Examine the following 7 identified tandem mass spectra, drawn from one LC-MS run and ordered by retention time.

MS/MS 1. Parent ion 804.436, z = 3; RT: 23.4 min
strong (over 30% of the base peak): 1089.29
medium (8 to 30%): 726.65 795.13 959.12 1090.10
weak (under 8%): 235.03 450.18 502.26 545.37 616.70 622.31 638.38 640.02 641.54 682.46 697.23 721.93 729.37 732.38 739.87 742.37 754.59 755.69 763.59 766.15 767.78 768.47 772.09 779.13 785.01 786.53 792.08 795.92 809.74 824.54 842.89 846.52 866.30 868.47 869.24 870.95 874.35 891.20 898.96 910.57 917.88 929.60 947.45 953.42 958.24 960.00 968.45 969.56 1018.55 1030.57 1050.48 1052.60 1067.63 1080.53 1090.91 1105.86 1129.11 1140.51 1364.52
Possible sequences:
  PHPYPALTPEQKKELADIAHR (0.99)
PTMs: none | Bond coverage: 6 of 20 | Observed mass: 2410.286 Da
Peak assignments: 235.03 b2, 726.65 y19+++, 772.09 y20+++, 795.13 y7, 910.57 y16++, 958.24 b17++, 959.12 y17++, 1089.29 y19++

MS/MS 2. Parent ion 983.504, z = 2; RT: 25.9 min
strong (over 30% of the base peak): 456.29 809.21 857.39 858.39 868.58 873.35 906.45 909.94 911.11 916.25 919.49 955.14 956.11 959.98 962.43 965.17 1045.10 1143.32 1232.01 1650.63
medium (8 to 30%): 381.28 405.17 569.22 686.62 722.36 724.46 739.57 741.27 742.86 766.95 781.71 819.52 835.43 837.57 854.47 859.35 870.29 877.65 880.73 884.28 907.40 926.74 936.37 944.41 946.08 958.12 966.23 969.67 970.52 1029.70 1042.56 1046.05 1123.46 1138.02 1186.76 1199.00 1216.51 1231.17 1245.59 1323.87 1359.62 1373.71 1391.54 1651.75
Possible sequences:
  FQESEERPKLFEELGK (0.90)
PTMs: none | Bond coverage: 7 of 15 | Observed mass: 1964.993 Da
Peak assignments: 405.17 b3, 722.36 y6, 781.71 y13++, 835.43 y7, 906.45 b7, 907.40 b7 isotope, 909.94 y15++, 1042.56 y9-H2O, 1216.51 y10, 1373.71 b11-H2O, 1391.54 b11

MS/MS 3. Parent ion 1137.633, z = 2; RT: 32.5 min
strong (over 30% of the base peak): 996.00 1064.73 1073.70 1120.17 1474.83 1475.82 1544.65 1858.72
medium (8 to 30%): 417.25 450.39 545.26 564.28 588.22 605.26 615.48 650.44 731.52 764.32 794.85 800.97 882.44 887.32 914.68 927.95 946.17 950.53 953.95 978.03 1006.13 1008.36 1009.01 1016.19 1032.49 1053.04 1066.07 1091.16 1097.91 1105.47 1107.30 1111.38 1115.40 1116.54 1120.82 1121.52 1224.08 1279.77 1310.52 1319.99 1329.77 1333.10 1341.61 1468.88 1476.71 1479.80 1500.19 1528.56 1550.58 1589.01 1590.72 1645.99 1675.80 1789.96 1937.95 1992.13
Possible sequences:
  IVATTLSNPELFKEWKGNVK (0.90)
PTMs: none | Bond coverage: 8 of 19 | Observed mass: 2273.251 Da
Peak assignments: 417.25 y4, 545.26 y5, 731.52 y6, 794.85 y13++, 996.00 y17++, 1064.73 b19++, 1121.52 b11-H2O, 1474.83 y12, 1475.82 y12 isotope, 1589.01 y13, 1675.80 y14

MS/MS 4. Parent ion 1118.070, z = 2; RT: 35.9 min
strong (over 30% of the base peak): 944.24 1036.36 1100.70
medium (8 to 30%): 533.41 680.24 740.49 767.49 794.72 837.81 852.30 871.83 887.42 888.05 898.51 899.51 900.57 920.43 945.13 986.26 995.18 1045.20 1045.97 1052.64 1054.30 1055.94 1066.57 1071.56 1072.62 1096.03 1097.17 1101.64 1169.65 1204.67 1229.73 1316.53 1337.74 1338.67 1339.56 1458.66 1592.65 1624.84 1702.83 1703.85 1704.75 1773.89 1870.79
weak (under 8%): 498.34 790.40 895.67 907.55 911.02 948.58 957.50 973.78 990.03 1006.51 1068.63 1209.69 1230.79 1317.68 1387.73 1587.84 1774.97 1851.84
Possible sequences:
  HRGFLGVMPAYSAAEDALTTK (0.99)
PTMs: none | Bond coverage: 13 of 20 | Observed mass: 2234.125 Da
Peak assignments: 498.34 b4, 533.41 y5, 767.49 b7, 887.42 b17++, 898.51 b8, 944.24 b18++, 1006.51 y10, 1045.20 b20++, 1066.57 b10, 1169.65 y11, 1229.73 b11, 1230.79 b11 isotope, 1337.74 y13, 1338.67 y13 isotope, 1387.73 b13, 1458.66 b14, 1587.84 b15, 1624.84 y16, 1702.83 b16, 1703.85 b16 isotope, 1773.89 b17, 1774.97 b17 isotope

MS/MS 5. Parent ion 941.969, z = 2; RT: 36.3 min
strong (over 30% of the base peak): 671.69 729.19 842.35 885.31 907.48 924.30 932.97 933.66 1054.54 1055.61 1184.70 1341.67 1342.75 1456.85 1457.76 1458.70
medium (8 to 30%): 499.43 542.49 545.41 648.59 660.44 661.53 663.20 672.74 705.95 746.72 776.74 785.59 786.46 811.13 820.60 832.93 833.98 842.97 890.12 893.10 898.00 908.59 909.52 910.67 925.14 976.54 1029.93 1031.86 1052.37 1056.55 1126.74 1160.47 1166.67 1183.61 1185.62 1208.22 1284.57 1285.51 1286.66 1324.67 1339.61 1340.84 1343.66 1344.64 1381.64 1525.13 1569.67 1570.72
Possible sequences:
  VTLLDGTEFSC(+57.02)DLEKR (0.99)
PTMs: carbamidomethylation on C11 | Bond coverage: 10 of 15 | Observed mass: 1881.923 Da
Peak assignments: 542.49 b5, 545.41 y4, 660.44 y5, 671.69 y11++, 729.19 y12++, 785.59 y13++, 842.35 y14++, 907.48 y7, 908.59 y7 isotope, 932.97 parent-H2O++, 976.54 b9, 1054.54 y8, 1055.61 y8 isotope, 1183.61 y9, 1284.57 y10, 1324.67 y11-NH3, 1341.67 y11, 1342.75 y11 isotope, 1456.85 y12, 1569.67 y13, 1570.72 y13 isotope

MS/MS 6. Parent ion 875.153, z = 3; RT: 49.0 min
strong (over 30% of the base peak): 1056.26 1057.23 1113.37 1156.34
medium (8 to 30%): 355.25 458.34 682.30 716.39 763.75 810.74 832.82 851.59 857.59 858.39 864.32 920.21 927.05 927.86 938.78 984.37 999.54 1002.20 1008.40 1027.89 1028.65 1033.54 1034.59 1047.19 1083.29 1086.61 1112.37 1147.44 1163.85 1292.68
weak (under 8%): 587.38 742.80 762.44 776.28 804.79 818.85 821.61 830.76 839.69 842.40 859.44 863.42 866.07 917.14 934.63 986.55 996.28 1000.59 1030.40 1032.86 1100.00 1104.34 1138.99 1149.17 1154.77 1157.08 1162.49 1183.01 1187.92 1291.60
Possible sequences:
  LGAASLGSNDPETQVVLINAIKDVAK (0.90)
PTMs: none | Bond coverage: 5 of 25 | Observed mass: 2622.437 Da
Peak assignments: 858.39 y8 or a10, 927.05 y17++, 984.37 y18++, 1027.89 y19++, 1047.19 y20-H2O++, 1056.26 y20++, 1112.37 b12 or y21++, 1156.34 y22++

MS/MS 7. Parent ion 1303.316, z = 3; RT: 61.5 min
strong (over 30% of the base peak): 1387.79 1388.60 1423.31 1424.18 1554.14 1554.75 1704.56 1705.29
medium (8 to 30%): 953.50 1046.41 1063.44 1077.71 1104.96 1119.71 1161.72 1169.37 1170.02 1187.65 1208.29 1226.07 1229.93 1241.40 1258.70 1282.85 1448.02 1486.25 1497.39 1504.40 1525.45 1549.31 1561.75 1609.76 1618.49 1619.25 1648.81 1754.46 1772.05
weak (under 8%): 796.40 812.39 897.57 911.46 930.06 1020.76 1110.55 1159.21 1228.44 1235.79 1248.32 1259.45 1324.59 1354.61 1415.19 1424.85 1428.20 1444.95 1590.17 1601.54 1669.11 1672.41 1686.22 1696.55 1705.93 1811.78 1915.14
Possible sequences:
  DATNVGDEGGFAPNILENSEALELVKEAIDKAGYTEK (0.90)
PTMs: none | Bond coverage: 12 of 36 | Observed mass: 3906.926 Da
Peak assignments: 796.40 y7, 911.46 y8, 1046.41 b11-NH3, 1063.44 b11, 1104.96 y20++ or b32+++, 1169.37 y21++, 1170.02 y33+++, 1226.07 y22++, 1241.40 y35+++, 1387.79 y25++, 1423.31 y26++, 1525.45 y28++, 1554.14 y29++, 1554.75 b16-NH3, 1618.49 y30++, 1704.56 y32++

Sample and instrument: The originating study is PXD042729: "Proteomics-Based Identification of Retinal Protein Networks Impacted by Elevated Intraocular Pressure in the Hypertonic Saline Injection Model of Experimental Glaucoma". Species sampled: Rattus norvegicus. Experimental condition: strain: Brown Norway; material: retina. Cleaved with trypsin. MS/MS acquired on LTQ Orbitrap Velos. Expect fragment mass errors of up to 0.5 m/z.